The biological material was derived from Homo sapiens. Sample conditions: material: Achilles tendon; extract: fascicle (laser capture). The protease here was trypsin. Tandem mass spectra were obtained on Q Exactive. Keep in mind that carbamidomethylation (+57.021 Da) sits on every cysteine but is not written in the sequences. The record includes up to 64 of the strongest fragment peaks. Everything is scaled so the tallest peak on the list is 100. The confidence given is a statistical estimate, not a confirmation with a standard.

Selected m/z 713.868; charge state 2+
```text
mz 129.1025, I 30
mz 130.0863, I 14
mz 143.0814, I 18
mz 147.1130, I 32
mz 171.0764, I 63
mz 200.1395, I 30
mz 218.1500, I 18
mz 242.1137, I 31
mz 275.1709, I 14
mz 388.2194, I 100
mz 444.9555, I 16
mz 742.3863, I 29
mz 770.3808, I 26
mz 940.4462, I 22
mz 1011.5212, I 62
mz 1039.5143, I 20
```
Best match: GERGEAGIP(ox)GVP(ox)GAK
Confidence in the match: 0.40
Also possible: none
Neutral mass: 1425.721 Da
Assigned peaks:
147.1130: y1
218.1500: y2
275.1709: y3
388.2194: y4
770.3808: b8
940.4462: b10
1039.5143: b11
129.1025: y1-H2O
130.0863: y1-NH3
200.1395: y2-H2O
742.3863: a8
1011.5212: a11
143.0814: internal P(ox)G-CO
171.0764: internal P(ox)G
242.1137: internal P(ox)GA